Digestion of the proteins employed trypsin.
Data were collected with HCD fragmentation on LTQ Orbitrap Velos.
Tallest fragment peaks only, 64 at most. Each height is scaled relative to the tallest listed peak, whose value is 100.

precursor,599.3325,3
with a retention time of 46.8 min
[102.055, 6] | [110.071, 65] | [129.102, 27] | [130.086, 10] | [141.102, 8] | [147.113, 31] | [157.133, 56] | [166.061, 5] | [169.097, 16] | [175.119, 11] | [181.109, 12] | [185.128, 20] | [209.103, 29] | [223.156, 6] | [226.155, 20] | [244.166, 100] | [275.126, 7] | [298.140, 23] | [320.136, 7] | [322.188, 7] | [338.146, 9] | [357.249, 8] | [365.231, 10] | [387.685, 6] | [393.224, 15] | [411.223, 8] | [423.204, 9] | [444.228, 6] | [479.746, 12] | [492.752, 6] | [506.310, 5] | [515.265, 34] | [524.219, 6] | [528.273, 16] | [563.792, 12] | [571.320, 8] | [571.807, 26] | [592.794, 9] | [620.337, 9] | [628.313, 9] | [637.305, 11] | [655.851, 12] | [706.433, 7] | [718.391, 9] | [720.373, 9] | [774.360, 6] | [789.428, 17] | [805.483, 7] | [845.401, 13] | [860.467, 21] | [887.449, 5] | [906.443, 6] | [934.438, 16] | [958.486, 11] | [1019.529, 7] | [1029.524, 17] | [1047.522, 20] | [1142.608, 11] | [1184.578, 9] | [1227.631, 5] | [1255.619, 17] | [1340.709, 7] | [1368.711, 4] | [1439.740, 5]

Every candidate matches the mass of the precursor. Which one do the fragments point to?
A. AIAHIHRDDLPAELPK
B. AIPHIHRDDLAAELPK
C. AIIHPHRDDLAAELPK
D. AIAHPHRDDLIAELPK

Answer: A, AIAHIHRDDLPAELPK. Matched b and y ions: 15 for A, 9 for B, 9 for C and 10 for D.

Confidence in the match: secure
Assignments:
y1	147.113
y2	244.166
y3	357.249
b2	185.128
b4	393.224
b5	506.310
b6++	322.188
b9	1029.524
b9++	515.265
b10	1142.608
b10++	571.807
b11++	620.337
b12++	655.851
b13	1439.740
b13++	720.373
y1-H2O	129.102
y1-NH3	130.086
y2-H2O	226.155
a2	157.133
a4	365.231
int. PA-CO	141.102
int. PA	169.097
int. AH-CO	181.109
int. AH	209.103
int. PAE	298.140
int. LPAE	411.223
int. HRDD	524.219
immonium E	102.055
immonium H	110.071